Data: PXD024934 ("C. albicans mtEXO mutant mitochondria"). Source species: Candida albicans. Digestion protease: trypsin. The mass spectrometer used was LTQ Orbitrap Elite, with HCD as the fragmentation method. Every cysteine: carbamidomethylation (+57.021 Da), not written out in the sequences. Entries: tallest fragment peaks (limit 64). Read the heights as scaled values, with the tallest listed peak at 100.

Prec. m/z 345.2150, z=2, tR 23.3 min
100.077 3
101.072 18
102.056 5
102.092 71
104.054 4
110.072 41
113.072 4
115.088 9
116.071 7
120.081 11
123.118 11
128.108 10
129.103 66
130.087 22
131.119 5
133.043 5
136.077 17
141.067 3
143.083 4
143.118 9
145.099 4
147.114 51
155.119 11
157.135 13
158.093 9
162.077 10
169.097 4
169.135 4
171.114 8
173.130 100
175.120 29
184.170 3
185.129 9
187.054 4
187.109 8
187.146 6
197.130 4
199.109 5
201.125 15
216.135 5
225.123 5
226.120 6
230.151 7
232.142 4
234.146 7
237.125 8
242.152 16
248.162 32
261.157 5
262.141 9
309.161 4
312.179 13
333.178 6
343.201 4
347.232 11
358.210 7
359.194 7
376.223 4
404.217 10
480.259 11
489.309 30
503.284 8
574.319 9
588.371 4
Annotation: {"147.11": "y1 +K", "489.31": "y5", "588.37": "y6 +V", "201.13": "b2 +TV", "359.19": "b4 +GT", "129.10": "y1-H2O", "130.09": "y1-NH3", "173.13": "a2", "230.15": "a3", "343.20": "internal GTLA"}
Match: TVGTLAK, strong, 90%
PTMs: none | Chemical formula: C30H56N8O10 | Calculated monoisotopic mass: 688.4119 Da | Precursor mass error: +5.1 ppm | Organism: Candida albicans | Stretches of unproven order: G3-T4, L5-A6